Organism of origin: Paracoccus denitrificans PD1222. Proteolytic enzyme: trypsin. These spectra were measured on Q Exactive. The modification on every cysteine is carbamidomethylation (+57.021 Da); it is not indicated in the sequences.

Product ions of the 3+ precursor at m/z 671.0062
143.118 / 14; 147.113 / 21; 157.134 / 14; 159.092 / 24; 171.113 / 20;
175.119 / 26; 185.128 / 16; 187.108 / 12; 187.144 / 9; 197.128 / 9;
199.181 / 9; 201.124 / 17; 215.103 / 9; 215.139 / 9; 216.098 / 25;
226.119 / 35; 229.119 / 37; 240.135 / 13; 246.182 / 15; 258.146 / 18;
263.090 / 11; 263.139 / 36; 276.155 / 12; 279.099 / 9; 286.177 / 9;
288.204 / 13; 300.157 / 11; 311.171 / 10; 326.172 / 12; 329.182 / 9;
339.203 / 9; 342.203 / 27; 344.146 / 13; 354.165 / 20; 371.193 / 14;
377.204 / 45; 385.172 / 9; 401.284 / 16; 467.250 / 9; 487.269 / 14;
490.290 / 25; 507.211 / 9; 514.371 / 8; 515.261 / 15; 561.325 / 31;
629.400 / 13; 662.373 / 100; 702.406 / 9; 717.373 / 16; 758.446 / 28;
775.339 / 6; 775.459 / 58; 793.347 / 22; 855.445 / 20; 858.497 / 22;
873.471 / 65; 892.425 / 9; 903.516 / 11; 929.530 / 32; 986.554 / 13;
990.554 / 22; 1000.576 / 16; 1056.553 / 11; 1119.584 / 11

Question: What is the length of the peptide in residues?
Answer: The peptide is 18 residues long.

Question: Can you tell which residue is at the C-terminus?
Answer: It is lysine (K).

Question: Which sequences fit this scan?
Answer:
1. LGSAWYDVESQITAITEK | 99%

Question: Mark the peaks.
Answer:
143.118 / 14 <a2+>; 147.113 / 21 <y1+>; 157.134 / 14 <internal AI-CO>; 159.092 / 24 <Imm-W>; 171.113 / 20 <b2+>;
175.119 / 26 <?>; 185.128 / 16 <internal AI>; 187.108 / 12 <internal DV-CO>; 187.144 / 9 <internal IT-CO>; 197.128 / 9 <internal IT-H2O>;
199.181 / 9 <?>; 201.124 / 17 <?>; 215.103 / 9 <internal DV>; 215.139 / 9 <internal IT>; 216.098 / 25 <internal SQ>;
226.119 / 35 <?>; 229.119 / 37 <?>; 240.135 / 13 <b3-H2O+>; 246.182 / 15 <?>; 258.146 / 18 <b3+>;
263.090 / 11 <?>; 263.139 / 36 <?>; 276.155 / 12 <y2+>; 279.099 / 9 <internal YD>; 286.177 / 9 <internal ITA>;
288.204 / 13 <?>; 300.157 / 11 <?>; 311.171 / 10 <b4-H2O+>; 326.172 / 12 <?>; 329.182 / 9 <b4+>;
339.203 / 9 <?>; 342.203 / 27 <?>; 344.146 / 13 <internal DVE>; 354.165 / 20 <?>; 371.193 / 14 <?>;
377.204 / 45 <y3+>; 385.172 / 9 <?>; 401.284 / 16 <?>; 467.250 / 9 <?>; 487.269 / 14 <y9-NH3++>;
490.290 / 25 <y4+>; 507.211 / 9 <internal YDVE>; 514.371 / 8 <?>; 515.261 / 15 <b5+>; 561.325 / 31 <y5+>;
629.400 / 13 <?>; 662.373 / 100 <y6+>; 702.406 / 9 <?>; 717.373 / 16 <?>; 758.446 / 28 <?>;
775.339 / 6 <b7-H2O+>; 775.459 / 58 <y7+>; 793.347 / 22 <b7+>; 855.445 / 20 <?>; 858.497 / 22 <?>;
873.471 / 65 <?>; 892.425 / 9 <b8+>; 903.516 / 11 <y8+>; 929.530 / 32 <?>; 986.554 / 13 <?>;
990.554 / 22 <y9+>; 1000.576 / 16 <?>; 1056.553 / 11 <?>; 1119.584 / 11 <y10+>
Likely also present: LDLAAGVDVEIKV (2+, m/z 671.38): b2+ 229.119, y2+ 246.182, b3+ 342.203, y6+ 702.406, y8+ 858.497, y9+ 929.530, y10+ 1000.576